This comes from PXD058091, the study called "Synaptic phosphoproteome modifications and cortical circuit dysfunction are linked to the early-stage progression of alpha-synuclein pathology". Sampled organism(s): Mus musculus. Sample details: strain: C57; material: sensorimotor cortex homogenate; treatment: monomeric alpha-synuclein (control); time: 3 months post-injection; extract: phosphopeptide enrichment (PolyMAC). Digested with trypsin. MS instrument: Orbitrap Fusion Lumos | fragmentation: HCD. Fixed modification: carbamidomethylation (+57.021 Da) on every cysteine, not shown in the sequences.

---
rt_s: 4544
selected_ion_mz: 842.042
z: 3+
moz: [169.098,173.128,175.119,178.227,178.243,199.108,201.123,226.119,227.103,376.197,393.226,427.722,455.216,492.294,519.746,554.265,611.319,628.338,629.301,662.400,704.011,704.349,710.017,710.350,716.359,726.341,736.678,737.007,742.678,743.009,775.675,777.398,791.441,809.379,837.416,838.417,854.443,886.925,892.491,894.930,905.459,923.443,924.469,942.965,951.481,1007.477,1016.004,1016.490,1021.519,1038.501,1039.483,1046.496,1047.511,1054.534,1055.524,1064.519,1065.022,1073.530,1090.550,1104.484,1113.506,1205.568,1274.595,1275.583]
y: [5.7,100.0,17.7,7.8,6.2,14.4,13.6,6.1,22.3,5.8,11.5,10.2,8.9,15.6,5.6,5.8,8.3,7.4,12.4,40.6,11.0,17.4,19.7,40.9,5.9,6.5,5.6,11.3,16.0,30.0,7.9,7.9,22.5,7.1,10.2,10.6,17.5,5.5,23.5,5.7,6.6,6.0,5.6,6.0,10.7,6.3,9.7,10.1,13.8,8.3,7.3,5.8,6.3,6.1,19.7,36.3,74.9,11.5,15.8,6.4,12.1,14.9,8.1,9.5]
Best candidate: SLPELDRDKS[+79.9663]DS[+79.9663]ETEGLVFAR
Posterior probability: 95%
PTMs: phosphorylation on S10 and phosphorylation on S12
Elemental formula: C100H164N28O44P2
Monoisotopic mass: 2523.0931 Da
Matched intensity: 37%
Backbone bonds with an ion: 8 of 20
Protein's organism: Mus musculus
Measured neutral mass: 2523.104 Da
Fragment ions: y1 175.12, y3 393.23, y4 492.29, y6 662.40, y7 791.44, y8 892.49, y9 1021.52, b2 201.12, y3-NH3 376.20, y10-H3PO4 1090.55, y11-H3PO4 1205.57, y19-H3PO4^2+ 1113.51, b8-NH3^2+ 455.22, a2 173.13, parent-H3PO4^3+ 809.38, internal PELDR 611.32, internal PELDRD 726.34